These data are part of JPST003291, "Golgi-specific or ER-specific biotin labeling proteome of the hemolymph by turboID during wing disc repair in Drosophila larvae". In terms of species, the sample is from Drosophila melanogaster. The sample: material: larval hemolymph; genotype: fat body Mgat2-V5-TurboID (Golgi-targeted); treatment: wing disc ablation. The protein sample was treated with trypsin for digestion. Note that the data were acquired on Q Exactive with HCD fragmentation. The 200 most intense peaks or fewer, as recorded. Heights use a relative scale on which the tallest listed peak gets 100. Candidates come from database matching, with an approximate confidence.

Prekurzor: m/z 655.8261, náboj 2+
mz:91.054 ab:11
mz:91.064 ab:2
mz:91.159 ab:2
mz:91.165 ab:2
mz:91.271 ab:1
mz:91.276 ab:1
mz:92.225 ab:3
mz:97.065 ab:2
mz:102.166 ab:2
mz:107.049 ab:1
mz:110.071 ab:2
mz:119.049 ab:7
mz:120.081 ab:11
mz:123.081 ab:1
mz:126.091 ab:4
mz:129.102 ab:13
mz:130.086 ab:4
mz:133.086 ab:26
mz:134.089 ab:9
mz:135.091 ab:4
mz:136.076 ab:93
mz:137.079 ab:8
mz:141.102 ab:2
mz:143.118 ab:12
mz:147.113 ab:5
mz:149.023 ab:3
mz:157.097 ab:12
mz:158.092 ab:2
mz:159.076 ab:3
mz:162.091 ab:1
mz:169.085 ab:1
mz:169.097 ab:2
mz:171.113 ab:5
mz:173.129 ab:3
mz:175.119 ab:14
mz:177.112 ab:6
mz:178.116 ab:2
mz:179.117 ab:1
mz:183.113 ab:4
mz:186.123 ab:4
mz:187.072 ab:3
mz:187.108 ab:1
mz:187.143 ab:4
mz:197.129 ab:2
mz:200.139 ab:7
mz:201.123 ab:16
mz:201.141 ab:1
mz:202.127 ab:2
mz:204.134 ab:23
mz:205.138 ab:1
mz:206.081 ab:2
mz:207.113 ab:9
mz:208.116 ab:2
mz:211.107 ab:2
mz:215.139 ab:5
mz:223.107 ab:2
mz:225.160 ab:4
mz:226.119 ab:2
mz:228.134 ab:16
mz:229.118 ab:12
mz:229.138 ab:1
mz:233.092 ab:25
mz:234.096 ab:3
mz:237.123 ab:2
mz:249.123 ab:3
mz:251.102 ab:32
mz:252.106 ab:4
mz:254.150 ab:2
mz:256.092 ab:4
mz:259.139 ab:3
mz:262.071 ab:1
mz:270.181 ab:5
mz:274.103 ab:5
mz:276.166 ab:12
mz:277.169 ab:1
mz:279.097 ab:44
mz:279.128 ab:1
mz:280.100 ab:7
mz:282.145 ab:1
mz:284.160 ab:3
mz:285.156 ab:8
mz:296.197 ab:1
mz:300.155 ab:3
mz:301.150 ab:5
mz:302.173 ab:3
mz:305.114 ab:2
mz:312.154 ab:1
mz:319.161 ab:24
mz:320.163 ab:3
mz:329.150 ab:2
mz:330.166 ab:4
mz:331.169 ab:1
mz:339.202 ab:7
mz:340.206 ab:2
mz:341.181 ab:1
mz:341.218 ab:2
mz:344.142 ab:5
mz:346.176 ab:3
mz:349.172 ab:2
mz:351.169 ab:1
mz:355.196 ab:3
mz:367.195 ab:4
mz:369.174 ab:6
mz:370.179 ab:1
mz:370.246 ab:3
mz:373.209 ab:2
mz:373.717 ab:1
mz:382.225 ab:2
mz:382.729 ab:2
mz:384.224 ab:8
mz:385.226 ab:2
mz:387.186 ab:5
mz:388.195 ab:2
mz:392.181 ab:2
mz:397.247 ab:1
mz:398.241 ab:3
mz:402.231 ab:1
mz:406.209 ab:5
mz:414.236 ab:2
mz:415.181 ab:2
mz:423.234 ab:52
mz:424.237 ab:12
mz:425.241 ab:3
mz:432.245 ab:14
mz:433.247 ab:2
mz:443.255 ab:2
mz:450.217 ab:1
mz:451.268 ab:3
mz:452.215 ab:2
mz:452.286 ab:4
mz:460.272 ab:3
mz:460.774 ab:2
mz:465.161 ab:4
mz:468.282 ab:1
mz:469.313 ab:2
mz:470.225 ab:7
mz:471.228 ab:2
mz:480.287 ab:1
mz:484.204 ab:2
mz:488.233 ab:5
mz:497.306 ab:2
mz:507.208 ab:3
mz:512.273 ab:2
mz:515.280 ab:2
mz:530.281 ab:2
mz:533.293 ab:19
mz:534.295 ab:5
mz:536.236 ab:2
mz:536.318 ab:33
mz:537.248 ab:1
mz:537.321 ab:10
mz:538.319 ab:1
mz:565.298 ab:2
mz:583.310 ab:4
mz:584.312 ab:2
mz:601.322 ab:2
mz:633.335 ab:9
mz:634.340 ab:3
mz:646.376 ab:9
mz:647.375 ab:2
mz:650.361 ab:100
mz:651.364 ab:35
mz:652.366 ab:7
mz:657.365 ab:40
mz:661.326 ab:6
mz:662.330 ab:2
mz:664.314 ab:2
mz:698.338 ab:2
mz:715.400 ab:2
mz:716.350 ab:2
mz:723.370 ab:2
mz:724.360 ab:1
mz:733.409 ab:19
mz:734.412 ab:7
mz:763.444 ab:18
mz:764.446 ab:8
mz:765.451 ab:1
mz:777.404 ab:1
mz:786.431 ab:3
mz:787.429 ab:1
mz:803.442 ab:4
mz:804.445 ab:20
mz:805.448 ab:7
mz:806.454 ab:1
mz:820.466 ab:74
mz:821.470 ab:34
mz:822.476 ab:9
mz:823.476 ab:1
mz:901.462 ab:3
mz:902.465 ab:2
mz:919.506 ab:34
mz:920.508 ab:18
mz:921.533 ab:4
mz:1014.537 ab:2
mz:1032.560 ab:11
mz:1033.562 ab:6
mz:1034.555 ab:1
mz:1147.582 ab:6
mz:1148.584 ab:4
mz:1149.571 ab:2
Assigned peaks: 129.102 (y1-H2O), 130.086 (y1-NH3), 136.076 (imm. Y), 137.079 (imm. Y 13C), 147.113 (y1), 186.123 (y2-H2O), 187.108 (y2-NH3), 204.134 (y2), 205.138 (y2 13C), 251.102 (a2), 252.106 (a2 13C), 256.092 (int DAS-H2O), 274.103 (int DAS), 279.097 (b2), 280.100 (b2 13C), 284.160 (int SLT-H2O), 300.155 (int IDA), 301.150 (y3-H2O), 302.173 (int SLT), 312.154 (int TLD-H2O), 319.161 (y3), 320.163 (y3 13C), 330.166 (int TLD), 331.169 (int TLD 13C), 344.142 (int DID), 373.209 (int ASLT), 387.186 (int IDAS), 392.181 (b3), 414.236 (y4-H2O), 415.181 (int DIDA), 432.245 (y4), 433.247 (y4 13C), 507.208 (b4), 515.280 (y5-H2O), 533.293 (y5), 534.295 (y5 13C), 646.376 (y6), 647.375 (y6 13C), 715.400 (y7-H2O), 733.409 (y7), 734.412 (y7 13C), 786.431 (y8-H2O), 787.429 (y8-H2O 13C), 804.445 (y8), 805.448 (y8 13C), 806.454 (y8 13C2), 901.462 (y9-H2O), 902.465 (y9-H2O 13C), 1014.537 (y10-H2O), 1032.560 (y10), 1033.562 (y10 13C), 1147.582 (y11), 1148.584 (y11 13C)
Top candidate: YDIDASLTLDGK [99%]
Matched intensity: 32% | Backbone bonds with an ion: 11 of 11 | Protein's organism: Drosophila melanogaster | Precursor neutral mass: 1309.638 Da | Order taken from the database: none